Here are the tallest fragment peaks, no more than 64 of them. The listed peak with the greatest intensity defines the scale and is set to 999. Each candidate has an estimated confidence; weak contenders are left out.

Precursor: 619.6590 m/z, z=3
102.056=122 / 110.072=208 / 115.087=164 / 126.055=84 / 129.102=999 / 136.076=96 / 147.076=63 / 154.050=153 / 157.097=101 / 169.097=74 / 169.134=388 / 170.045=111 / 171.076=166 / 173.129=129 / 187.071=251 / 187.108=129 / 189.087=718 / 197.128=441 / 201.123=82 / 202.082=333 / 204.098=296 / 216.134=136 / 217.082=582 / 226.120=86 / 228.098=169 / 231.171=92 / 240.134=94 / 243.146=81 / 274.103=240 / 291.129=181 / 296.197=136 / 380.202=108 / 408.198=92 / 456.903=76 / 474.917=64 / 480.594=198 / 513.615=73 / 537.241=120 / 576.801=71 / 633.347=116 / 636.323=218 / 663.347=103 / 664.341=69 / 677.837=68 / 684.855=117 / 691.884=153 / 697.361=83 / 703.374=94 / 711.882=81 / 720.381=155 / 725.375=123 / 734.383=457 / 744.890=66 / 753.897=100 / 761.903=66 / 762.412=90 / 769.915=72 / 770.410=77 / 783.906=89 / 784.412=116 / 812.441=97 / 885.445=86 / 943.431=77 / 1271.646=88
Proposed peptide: GVNHEKYDKSLPVVSNA, 99%
Chemical formula: C81H129N23O27; Mass error: +6.6 ppm; Backbone bonds with an ion: 9 of 16; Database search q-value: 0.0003
Fragment matches:
m/z 102.056: imm. E
m/z 110.072: imm. H
m/z 129.102: a2
m/z 136.076: imm. Y
m/z 157.097: b2
m/z 187.071: y2-NH3
m/z 204.098: y2
m/z 243.146: a3
m/z 274.103: y3-NH3
m/z 291.129: y3
m/z 296.197: internal PVV
m/z 380.202: a4
m/z 408.198: b4
m/z 537.241: b5
m/z 636.323: b11(2+)
m/z 684.855: b12(2+)
m/z 725.375: y13(2+)
m/z 734.383: b13(2+)
m/z 783.906: b14(2+)
m/z 784.412: b14(2+)+i
m/z 943.431: b8
m/z 1271.646: b11

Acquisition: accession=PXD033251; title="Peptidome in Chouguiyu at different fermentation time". The sample derives from Siniperca chuatsi. Experimental condition: material: fermented fish (Chouguiyu); treatment: spontaneous fermentation; time: 8 days fermentation; extract: peptide extract (0.01 M HCl, ethanol deproteinised). The workflow contained no protease digestion step. The measurements used Q Exactive HF as the mass spectrometer and HCD for fragmentation.